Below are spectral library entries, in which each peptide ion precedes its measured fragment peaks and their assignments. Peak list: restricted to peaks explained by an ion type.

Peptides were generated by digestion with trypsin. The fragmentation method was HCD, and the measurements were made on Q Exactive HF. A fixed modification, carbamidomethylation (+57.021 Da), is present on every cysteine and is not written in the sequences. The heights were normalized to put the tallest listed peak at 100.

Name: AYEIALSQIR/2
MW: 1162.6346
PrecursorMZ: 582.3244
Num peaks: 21
102.0548 5 imm. E
136.0750 70 imm. Y
175.1181 19 y1
207.1117 100 a2
215.1378 8 int EI-CO
216.0966 5 int SQ
235.1064 47 b2
243.1326 4 int EI
265.1169 4 int YE-CO
271.1747 4 y2-NH3
288.2012 6 y2
293.1116 11 int YE
314.1685 3 int EIA
364.1479 29 b3
416.2598 6 y3
503.2906 36 y4
616.3744 37 y5
687.4111 75 y6
800.4951 45 y7
911.5223 4 y8-H2O
929.5364 39 y8
Confidence: 99%